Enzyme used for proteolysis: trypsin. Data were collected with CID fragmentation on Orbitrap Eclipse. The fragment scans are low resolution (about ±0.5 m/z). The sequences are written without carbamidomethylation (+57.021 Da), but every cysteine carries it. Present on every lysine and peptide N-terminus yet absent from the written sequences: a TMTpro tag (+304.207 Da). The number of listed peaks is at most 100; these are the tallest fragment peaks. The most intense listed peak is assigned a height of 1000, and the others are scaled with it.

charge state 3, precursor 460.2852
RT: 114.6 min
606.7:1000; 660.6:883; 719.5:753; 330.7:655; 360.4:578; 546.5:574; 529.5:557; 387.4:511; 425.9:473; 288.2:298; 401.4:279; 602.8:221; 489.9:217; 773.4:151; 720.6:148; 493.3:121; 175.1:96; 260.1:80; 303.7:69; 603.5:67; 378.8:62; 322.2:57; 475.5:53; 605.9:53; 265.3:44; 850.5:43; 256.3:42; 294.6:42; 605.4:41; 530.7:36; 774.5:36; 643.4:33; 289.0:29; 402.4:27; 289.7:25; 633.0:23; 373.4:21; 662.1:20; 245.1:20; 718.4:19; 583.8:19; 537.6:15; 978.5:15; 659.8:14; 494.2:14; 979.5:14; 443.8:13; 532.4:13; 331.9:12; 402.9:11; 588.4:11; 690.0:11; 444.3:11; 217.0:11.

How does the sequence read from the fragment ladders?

From precursor m/z 460.2852 and charge 3+, the neutral mass comes to 1377.834 Da.

y series read C-terminus first; origin at water plus a proton (19.018):
y1 175.1: +156.1 = R
y2 288.2: +113.1 = L/I
y3 401.4: +113.2 = L/I
y4 529.5: +128.1 = Q
y5 660.6: +131.1 = M
y6 773.4: +112.8 = L/I
MH+ - last y ion: 605.4 = a gap consistent with D + W, after taking off the terminal +304.21

b ions read from the N-terminal end; the starting point is a proton (1.007):
b2 493.3: +492.3 = a gap consistent with G + M, or S + T, after taking off the terminal +304.21
b4 719.5: +226.2 = a gap consistent with E + P, or L/I + L/I
b5 850.5: +131.0 = M

Given the precursor mass, the b ion at 493.3 and the y ion at 773.4 break bonds that are 113.1 apart: L/I

The steps fix [492.3 Da]LLMQLLR, where a mass stands for residues that they leave open. I and L are not distinguished.

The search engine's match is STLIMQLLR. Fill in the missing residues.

492.3: (tmtpro)-ST, 492.287 by calculation
The peptide's calculated mass is 1377.834 Da.

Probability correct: 0.99
Fragment annotation: 175.1 (y1), 265.3 (y4(2+)), 288.2 (y2), 330.7 (y5(2+)), 360.4 (b4(2+)), 387.4 (y6(2+)), 401.4 (y3), 402.4 (y3 iso1), 425.9 (b5(2+)), 489.9 (b6(2+)), 493.3 (b2), 494.2 (b2 iso1), 529.5 (y4), 546.5 (b7(2+)), 602.8 (b8(2+)), 643.4 (y5-NH3), 660.6 (y5), 719.5 (b4), 720.6 (b4 iso1), 773.4 (y6), 774.5 (y6 iso1), 850.5 (b5)